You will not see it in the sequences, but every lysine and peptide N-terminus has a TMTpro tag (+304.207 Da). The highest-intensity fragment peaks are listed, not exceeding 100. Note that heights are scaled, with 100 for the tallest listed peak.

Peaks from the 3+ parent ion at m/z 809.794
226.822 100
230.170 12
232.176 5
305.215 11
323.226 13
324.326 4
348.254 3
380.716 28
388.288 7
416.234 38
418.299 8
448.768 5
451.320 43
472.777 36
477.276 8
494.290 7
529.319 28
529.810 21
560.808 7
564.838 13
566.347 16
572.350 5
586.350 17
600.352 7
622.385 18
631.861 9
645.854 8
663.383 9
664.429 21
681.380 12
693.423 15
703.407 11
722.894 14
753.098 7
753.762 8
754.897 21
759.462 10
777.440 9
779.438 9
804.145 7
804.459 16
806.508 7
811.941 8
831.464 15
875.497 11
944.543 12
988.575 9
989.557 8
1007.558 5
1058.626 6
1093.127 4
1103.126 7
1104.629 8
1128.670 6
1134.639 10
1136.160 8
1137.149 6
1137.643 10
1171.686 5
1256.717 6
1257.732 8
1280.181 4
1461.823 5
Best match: NYRPVADAVAM(+15.99)LLAGNK
Certainty: 99%
PTMs: oxidation on M11; Monoisotopic mass: 2426.3601 Da; Backbone bonds with an ion: 7 of 16; Residues whose order the peaks leave open: N1-D7, A8-A10, G15-N16
Labelled peaks: 305.215 is intact tag, 451.320 is y1, 494.290 is b6-H2O^2, 560.808 is b7^2, 622.385 is y3, 681.380 is b10^2, 693.423 is y4, 754.897 is b11^2, 806.508 is y5
Apparently also in the isolation window: AGAANAALLAAQILATHDK (3+, m/z 810.14): 566.347 is y2, 703.407 is y3, 804.459 is y4, 831.464 is b7, 875.497 is y5, 988.575 is y6, 1128.670 is b10

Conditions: The protein sample was treated with trypsin for digestion. For these measurements the instrument was Orbitrap Fusion Lumos.